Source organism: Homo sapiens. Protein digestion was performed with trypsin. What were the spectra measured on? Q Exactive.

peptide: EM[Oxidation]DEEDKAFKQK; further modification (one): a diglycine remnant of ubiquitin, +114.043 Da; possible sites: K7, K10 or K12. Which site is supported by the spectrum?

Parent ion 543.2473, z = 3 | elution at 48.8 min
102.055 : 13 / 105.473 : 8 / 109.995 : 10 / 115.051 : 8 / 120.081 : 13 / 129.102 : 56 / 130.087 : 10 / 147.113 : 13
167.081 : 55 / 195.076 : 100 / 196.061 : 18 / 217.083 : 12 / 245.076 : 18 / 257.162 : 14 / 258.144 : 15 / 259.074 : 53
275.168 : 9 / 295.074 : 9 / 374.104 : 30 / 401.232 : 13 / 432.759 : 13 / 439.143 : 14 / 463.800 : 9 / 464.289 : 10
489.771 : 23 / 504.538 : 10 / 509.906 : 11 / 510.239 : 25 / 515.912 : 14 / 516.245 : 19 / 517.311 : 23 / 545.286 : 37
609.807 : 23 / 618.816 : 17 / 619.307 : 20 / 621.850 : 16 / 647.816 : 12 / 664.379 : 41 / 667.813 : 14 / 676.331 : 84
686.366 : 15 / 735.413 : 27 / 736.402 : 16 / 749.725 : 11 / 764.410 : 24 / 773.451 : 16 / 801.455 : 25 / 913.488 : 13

Position of the modification: K10. Written out: EM[Oxidation]DEEDKAFK[GG]QK. Ion(s) y1 at 147.113 and y2 at 275.168: match for K10, no match for K12. The evidence from y3 at 517.311, y4 at 664.379 and y5 at 735.413 fits K10 and not K7.

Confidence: very strong, 99%
Fragment matches:
ion	m/z
a1	102.055
immonium F	120.081
y1-H2O	129.102
y1-NH3	130.087
y1	147.113
internal-DE-CO	217.083
internal-DE	245.076
y2-H2O	257.162
y2-NH3	258.144
b2-H2O	259.074
y2	275.168
b3-H2O	374.104
y7^2	489.771
y3	517.311
y8-H2O^2	545.286
y9-H2O^2	609.807
y9^2	618.816
y4	664.379
y10-NH3^2	667.813
y10^2	676.331
y5	735.413